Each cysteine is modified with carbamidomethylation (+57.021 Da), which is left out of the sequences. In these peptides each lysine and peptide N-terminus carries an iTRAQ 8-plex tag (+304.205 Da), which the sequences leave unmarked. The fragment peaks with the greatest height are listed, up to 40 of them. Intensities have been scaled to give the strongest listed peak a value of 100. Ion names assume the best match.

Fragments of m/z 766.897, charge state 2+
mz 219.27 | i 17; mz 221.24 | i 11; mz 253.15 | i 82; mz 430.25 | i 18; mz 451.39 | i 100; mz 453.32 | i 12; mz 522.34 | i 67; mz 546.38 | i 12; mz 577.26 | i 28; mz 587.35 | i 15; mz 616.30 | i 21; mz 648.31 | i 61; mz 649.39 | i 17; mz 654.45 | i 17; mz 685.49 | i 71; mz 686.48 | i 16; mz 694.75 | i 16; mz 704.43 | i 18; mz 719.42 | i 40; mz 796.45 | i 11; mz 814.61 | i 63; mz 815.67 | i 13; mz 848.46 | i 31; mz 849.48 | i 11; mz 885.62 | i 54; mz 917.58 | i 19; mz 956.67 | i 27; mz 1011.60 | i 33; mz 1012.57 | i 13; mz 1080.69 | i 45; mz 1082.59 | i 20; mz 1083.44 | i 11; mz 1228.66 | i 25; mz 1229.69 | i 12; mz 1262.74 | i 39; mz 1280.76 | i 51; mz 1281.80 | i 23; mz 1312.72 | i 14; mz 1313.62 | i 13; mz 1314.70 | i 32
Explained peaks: 253.15 (y2), 453.32 (y4), 616.30 (y5), 546.38 (b2), 917.58 (b5), 1080.69 (b6), 1280.76 (b8), 1082.59 (y9-H2O), 1262.74 (b8-H2O), 1083.44 (y9-H2O M+1), 1281.80 (b8 M+1)
Candidate sequences:
1) QIEELYSISM[Oxidation], good, 90%
PTMs: oxidation on M10
Formula: C60[13C]7H109N14[15N]O23S
Share of listed intensity explained: 28%
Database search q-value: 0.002
Protein match: Long-chain-fatty-acid--CoA ligase 6 (Acsl6, P33124)
Protein positions: 688-697
Observed mass: 1531.779 Da

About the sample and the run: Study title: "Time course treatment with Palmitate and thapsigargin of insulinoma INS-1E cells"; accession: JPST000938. Origin (species): Rattus rattus. Protease for the digest: trypsin. Precursors were fragmented using CID; instrument: LTQ Orbitrap Velos. Fragment tolerance: 0.5 m/z.